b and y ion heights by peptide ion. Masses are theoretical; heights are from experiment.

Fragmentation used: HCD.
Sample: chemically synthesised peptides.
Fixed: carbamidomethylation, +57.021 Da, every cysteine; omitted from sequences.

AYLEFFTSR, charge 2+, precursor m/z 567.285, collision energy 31
175.119; 8 = y_1
235.108; 65 = b_2
262.151; 5 = y_2
348.192; 12 = b_3
363.199; 14 = y_3
450.235; 3 = y_7++
477.234; 3 = b_4
510.267; 33 = y_4
657.336; 90 = y_5
786.378; 100 = y_6
899.462; 100 = y_7
1062.526; 2 = y_8

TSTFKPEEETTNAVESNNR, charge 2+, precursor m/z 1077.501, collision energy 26
290.135; 12 = b_3
437.203; 41 = b_4
490.237; 25 = y_4
565.298; 46 = b_5
619.279; 17 = y_5
718.348; 7 = y_6
789.385; 5 = y_7
795.356; 4 = y_14++
859.403; 44 = y_15++
903.428; 7 = y_8
920.436; 15 = b_8
932.937; 22 = y_16++
933.424; 12 = b_17++
983.461; 21 = y_17++
1049.479; 13 = b_9
1105.523; 18 = y_10
1234.566; 12 = y_11
1535.722; 5 = b_14
1589.704; 100 = y_14

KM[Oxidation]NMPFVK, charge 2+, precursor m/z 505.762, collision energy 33
147.113; 100 = y_1
246.181; 32 = y_2
276.138; 3 = b_2
309.641; 5 = b_5++
390.181; 5 = b_3
393.250; 6 = y_3
490.302; 45 = y_4
521.221; 35 = b_4
618.274; 5 = b_5
621.343; 8 = y_5
765.342; 32 = b_6
864.411; 11 = b_7
882.421; 16 = y_7

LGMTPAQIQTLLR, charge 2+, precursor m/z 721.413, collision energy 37
171.113; 7 = b_2
175.119; 13 = y_1
288.203; 4 = y_2
302.153; 7 = b_3
401.287; 3 = y_3
403.201; 4 = b_4
502.335; 8 = y_4
520.317; 10 = y_9++
570.840; 1 = y_10++
630.393; 15 = y_5
743.477; 18 = y_6
871.536; 20 = y_7
942.573; 20 = y_8
1039.626; 100 = y_9
1140.674; 8 = y_10
1328.735; 5 = y_12

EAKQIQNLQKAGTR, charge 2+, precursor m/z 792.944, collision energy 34
175.119; 12 = y_1
201.087; 2 = b_2
276.167; 4 = y_2
329.182; 14 = b_3
333.188; 23 = y_3
404.225; 33 = y_4
457.241; 41 = b_4
508.286; 3 = y_9++
532.320; 23 = y_5
564.828; 6 = y_10++
570.325; 13 = b_5
628.857; 15 = y_11++
660.379; 27 = y_6
692.905; 49 = y_12++
698.383; 5 = b_6
728.423; 17 = y_13++
773.463; 25 = y_7
812.426; 2 = b_7
887.506; 51 = y_8
925.510; 3 = b_8
1015.564; 100 = y_9
1053.569; 2 = b_9
1128.648; 89 = y_10
1181.664; 2 = b_10
1252.701; 1 = b_11
1256.707; 48 = y_11
1384.802; 2 = y_12

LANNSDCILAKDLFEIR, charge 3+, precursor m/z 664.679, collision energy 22
185.128; 28 = b_2
288.203; 6 = y_2
299.171; 5 = b_3
413.214; 4 = b_4
460.764; 2 = y_7++
496.282; 3 = y_8++
500.246; 1 = b_5
552.824; 3 = y_9++
564.314; 6 = y_4
609.366; 2 = y_10++
658.319; 6 = b_12++
677.398; 1 = y_5
689.382; 5 = y_11++
714.861; 3 = b_13++
746.895; 18 = y_12++
790.411; 26 = y_13++
792.425; 3 = y_6
847.433; 28 = y_14++
852.917; 3 = b_15++
904.454; 100 = y_15++
939.973; 30 = y_16++

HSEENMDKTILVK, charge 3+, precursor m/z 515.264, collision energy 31
147.113; 100 = y_1
225.098; 27 = b_2
246.181; 35 = y_2
299.117; 2 = b_5++
351.250; 11 = y_6++
354.141; 8 = b_3
359.265; 18 = y_3
408.763; 7 = y_7++
472.349; 11 = y_4
474.283; 7 = y_8++
483.183; 19 = b_4
486.198; 3 = b_8++
531.305; 9 = y_9++
536.722; 24 = b_9++
573.397; 40 = y_5
593.264; 28 = b_10++
595.826; 5 = y_10++
597.226; 56 = b_5
649.806; 14 = b_11++
660.347; 14 = y_11++
701.492; 19 = y_6
703.863; 34 = y_12++
728.267; 21 = b_6
816.519; 24 = y_7
843.294; 32 = b_7
947.559; 3 = y_8
971.389; 9 = b_8
1061.602; 1 = y_9
1072.436; 2 = b_9
1185.521; 2 = b_10
1190.645; 2 = y_10

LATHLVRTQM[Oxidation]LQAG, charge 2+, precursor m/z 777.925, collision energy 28
185.128; 7 = b_2
275.135; 17 = y_3
423.235; 22 = b_4
510.801; 6 = b_9++
536.319; 21 = b_5
584.319; 41 = b_10++
635.388; 22 = b_6
640.861; 39 = b_11++
685.864; 9 = y_12++
704.890; 100 = b_12++
740.409; 52 = b_13++
791.489; 11 = b_7
920.462; 14 = y_8
1019.530; 20 = y_9
1020.595; 19 = b_9
1132.614; 17 = y_10
1167.630; 10 = b_10
1280.714; 15 = b_11

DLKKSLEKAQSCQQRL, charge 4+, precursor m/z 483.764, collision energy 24
132.102; 16 = y_1
229.118; 8 = b_2
272.664; 6 = y_4++
288.203; 13 = y_2
352.679; 11 = y_5++
396.195; 8 = y_6++
410.235; 19 = b_11+++
416.262; 69 = y_3
454.238; 52 = y_11+++
463.578; 42 = b_12+++
485.308; 8 = b_4
506.264; 23 = b_13+++
525.947; 10 = y_13+++
544.320; 100 = y_4
559.790; 11 = y_9++
568.646; 71 = y_14+++
571.332; 13 = b_10++
600.984; 18 = b_15+++
606.340; 19 = y_15+++
614.848; 13 = b_11++
624.312; 21 = y_10++
694.864; 23 = b_12++
704.351; 16 = y_5
791.383; 8 = y_6

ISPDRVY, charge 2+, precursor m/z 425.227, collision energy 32
182.081; 7 = y_1
201.123; 18 = b_2
325.169; 55 = y_5++
368.685; 2 = y_6++
437.251; 21 = y_3
552.278; 37 = y_4
569.304; 1 = b_5
649.330; 100 = y_5
736.362; 37 = y_6

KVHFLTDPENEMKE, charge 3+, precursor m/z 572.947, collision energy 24
148.060; 24 = y_1
276.155; 13 = y_2
313.195; 11 = b_5++
363.719; 17 = b_6++
365.230; 11 = b_3
407.196; 11 = y_3
421.232; 85 = b_7++
438.692; 100 = y_7++
469.758; 11 = b_8++
496.205; 13 = y_8++
512.298; 9 = b_4
534.280; 22 = b_9++
536.238; 7 = y_4
546.729; 4 = y_9++
591.301; 4 = b_10++
625.382; 9 = b_5
650.281; 30 = y_5
655.822; 17 = b_11++
676.806; 4 = y_11++
721.343; 11 = b_12++
726.430; 9 = b_6
745.335; 2 = y_12++
779.324; 9 = y_6
785.390; 7 = b_13++
841.457; 48 = b_7
876.377; 52 = y_7
991.404; 9 = y_8
1092.451; 7 = y_9

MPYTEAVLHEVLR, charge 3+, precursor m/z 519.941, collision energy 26
175.119; 2 = y_1
229.101; 5 = b_2
327.190; 7 = y_5++
383.732; 3 = y_6++
387.271; 2 = y_3
392.164; 3 = b_3
468.785; 6 = y_8++
516.314; 9 = y_4
521.755; 3 = b_9++
533.306; 9 = y_9++
583.830; 29 = y_10++
653.373; 10 = y_5
665.362; 47 = y_11++
693.291; 1 = b_6
713.888; 100 = y_12++
766.457; 7 = y_6
792.360; 2 = b_7
865.525; 2 = y_7
936.562; 2 = y_8
1065.605; 1 = y_9
1166.653; 2 = y_10

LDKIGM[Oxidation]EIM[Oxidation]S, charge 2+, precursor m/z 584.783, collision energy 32
106.050; 9 = y_1
229.118; 23 = b_2
253.085; 100 = y_2
357.213; 20 = b_3
366.169; 15 = y_3
402.202; 14 = b_7++
470.297; 44 = b_4
527.319; 9 = b_5
674.354; 18 = b_6
699.269; 6 = y_6
803.397; 84 = b_7
916.481; 39 = b_8
940.448; 16 = y_8
1055.475; 18 = y_9